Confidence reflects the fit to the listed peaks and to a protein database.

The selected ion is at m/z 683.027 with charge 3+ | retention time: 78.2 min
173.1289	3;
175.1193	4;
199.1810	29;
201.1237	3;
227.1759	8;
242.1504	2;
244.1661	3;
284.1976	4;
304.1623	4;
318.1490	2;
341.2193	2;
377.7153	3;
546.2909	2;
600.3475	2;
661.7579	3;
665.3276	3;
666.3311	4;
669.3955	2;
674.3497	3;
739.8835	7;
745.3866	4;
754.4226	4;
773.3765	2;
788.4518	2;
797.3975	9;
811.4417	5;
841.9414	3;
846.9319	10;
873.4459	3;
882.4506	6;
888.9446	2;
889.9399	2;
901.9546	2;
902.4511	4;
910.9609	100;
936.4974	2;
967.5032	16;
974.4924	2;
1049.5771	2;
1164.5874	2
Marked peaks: y1 +R at 175.1193 | y6 at 600.3475 | y8 +PG at 754.4226 | y8^2+ at 377.7153 | y9 +G at 811.4417
Putative peptide: AGNLAGVYVYEVGPGPGGITR
Est. probability: 0.60
Neutral mass: 2046.059 Da

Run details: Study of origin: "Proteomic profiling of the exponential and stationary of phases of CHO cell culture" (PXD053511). Sample species: Cricetulus griseus. The sample: strain: CHO-K1GS (non-antibody producing); material: cell pellet; medium: CD FortiCHO with 4 mM L-glutamine; treatment: cycloheximide before harvest; dose: 100 µg/ml for 5 min; time: 96 h (exponential phase). Digestion enzyme: trypsin. Fragmentation: HCD; instrument: Orbitrap Eclipse.